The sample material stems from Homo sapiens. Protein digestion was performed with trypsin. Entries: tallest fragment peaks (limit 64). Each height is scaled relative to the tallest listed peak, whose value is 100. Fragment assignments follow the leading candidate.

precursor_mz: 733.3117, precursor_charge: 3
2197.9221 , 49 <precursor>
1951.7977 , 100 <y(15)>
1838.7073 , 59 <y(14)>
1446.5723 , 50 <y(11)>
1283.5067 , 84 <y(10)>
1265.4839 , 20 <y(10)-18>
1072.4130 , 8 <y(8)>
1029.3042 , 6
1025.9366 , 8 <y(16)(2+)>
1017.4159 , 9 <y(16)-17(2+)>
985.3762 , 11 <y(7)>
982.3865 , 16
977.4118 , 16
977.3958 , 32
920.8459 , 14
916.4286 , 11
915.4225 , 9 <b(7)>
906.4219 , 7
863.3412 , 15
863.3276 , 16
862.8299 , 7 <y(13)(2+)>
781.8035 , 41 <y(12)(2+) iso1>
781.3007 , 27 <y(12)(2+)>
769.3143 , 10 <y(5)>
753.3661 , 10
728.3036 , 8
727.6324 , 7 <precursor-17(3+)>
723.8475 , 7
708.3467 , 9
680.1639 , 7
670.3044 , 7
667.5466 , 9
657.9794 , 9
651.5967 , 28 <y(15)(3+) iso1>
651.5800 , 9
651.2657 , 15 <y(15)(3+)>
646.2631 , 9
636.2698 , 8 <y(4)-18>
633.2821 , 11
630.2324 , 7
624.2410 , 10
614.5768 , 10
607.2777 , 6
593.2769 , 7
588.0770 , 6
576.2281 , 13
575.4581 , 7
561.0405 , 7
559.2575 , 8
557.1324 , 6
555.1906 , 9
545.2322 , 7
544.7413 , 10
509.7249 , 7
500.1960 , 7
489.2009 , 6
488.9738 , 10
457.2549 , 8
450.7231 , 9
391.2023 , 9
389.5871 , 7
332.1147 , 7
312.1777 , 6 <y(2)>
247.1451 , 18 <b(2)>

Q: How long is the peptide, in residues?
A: The peptide is 17 residues long.

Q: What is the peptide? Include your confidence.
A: FVINYDYPNSSEDY[Phospho]VHR
ID confidence: 0.99